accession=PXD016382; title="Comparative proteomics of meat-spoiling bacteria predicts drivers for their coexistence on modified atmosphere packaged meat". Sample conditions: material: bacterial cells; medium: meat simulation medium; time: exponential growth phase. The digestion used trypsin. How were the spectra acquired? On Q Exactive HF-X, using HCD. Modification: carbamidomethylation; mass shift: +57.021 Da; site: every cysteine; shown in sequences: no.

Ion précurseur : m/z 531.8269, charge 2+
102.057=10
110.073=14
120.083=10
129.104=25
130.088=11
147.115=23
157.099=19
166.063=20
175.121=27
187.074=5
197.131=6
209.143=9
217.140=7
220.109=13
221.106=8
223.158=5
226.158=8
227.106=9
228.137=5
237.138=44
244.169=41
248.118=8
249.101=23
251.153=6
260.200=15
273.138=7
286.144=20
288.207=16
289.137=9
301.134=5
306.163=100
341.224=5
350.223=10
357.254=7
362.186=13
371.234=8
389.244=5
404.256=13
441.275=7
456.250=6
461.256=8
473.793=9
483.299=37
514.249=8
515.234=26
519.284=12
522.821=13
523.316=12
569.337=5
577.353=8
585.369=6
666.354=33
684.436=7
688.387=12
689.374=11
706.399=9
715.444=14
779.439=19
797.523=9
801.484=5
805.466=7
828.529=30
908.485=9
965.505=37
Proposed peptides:
- QHLVIDIPK - confident, 99%
Chemical formula: C49H83N13O13; Calculated monoisotopic mass: 1061.6233 Da; Matched intensity: 29%; Bonds covered: 6 of 8; Species: Carnobacterium maltaromaticum; Residues the ladder does not order: Q1-H2, I5-D6
Fragment ions:
102.057=10 [unassigned]
110.073=14 [Imm-H]
120.083=10 [unassigned]
129.104=25 [y1-H2O]
130.088=11 [y1-NH3]
147.115=23 [y1]
157.099=19 [unassigned]
166.063=20 [unassigned]
175.121=27 [unassigned]
187.074=5 [unassigned]
197.131=6 [unassigned]
209.143=9 [unassigned]
217.140=7 [unassigned]
220.109=13 [unassigned]
221.106=8 [unassigned]
223.158=5 [unassigned]
226.158=8 [y2-H2O]
227.106=9 [unassigned]
228.137=5 [unassigned]
237.138=44 [unassigned]
244.169=41 [y2]
248.118=8 [b2-H2O]
249.101=23 [b2-NH3]
251.153=6 [unassigned]
260.200=15 [unassigned]
273.138=7 [unassigned]
286.144=20 [unassigned]
288.207=16 [unassigned]
289.137=9 [unassigned]
301.134=5 [unassigned]
306.163=100 [unassigned]
341.224=5 [unassigned]
350.223=10 [internal HLV]
357.254=7 [y3]
362.186=13 [b3-NH3]
371.234=8 [unassigned]
389.244=5 [unassigned]
404.256=13 [unassigned]
441.275=7 [internal LVID]
456.250=6 [unassigned]
461.256=8 [b4-NH3]
473.793=9 [unassigned]
483.299=37 [unassigned]
514.249=8 [unassigned]
515.234=26 [unassigned]
519.284=12 [unassigned]
522.821=13 [parent-H2O 2+]
523.316=12 [parent-NH3 2+]
569.337=5 [unassigned]
577.353=8 [unassigned]
585.369=6 [y5]
666.354=33 [unassigned]
684.436=7 [y6]
688.387=12 [b6-H2O]
689.374=11 [b6-NH3]
706.399=9 [b6]
715.444=14 [unassigned]
779.439=19 [unassigned]
797.523=9 [y7]
801.484=5 [unassigned]
805.466=7 [unassigned]
828.529=30 [unassigned]
908.485=9 [unassigned]
965.505=37 [unassigned]
Likely interfering peptide: VGEIFDGTVK/2 at m/z 532.79, with b2 157.10, b3 286.14, y4 404.26, y5 519.28, y6 666.35, y7 779.44, y8 908.49, y9 965.51